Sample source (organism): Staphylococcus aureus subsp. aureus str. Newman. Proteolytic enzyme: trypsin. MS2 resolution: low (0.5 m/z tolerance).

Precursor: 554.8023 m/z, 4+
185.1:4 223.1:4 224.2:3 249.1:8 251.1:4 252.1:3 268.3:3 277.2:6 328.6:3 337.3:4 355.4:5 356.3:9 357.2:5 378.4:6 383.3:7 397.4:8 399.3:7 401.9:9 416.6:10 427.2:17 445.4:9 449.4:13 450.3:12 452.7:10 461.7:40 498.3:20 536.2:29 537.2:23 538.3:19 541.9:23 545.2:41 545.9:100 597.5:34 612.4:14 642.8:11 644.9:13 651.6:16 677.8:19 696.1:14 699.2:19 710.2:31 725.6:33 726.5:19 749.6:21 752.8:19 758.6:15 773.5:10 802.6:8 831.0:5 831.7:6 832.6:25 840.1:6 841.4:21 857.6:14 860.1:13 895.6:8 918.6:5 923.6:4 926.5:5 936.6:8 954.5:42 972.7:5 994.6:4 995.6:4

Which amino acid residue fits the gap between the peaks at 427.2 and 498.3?
Taking the difference yields 71.1, in agreement with alanine (A), residue mass 71.0.

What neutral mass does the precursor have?
In daltons, 2215.180, from (m/z − 1.00728) × 4.

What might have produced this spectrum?
R(+10)SGLNYTILHPGALTNAAGSGK(+8) (prob. 99%)

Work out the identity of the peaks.
356.3: y4, 427.2: y5 +A, 498.3: y6 +A, 612.4: y7 +N, 954.5: y11, 758.6: y16 2+, 840.1: y17 2+ +Y, 401.9: b7 2+, 696.1: b13 2+, 752.8: b14 2+ +L, 860.1: b16 2+ +TN, 895.6: b17 2+ +A, 597.5: b17 3+, 831.0: y17-H2O 2+, 449.4: y10 2+ or b8-H2O 2+, 651.6: y14 2+ or b12-H2O 2+

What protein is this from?
Uncharacterized protein (NWMN_2048, A0A0H3KI18), residues 143 to 164.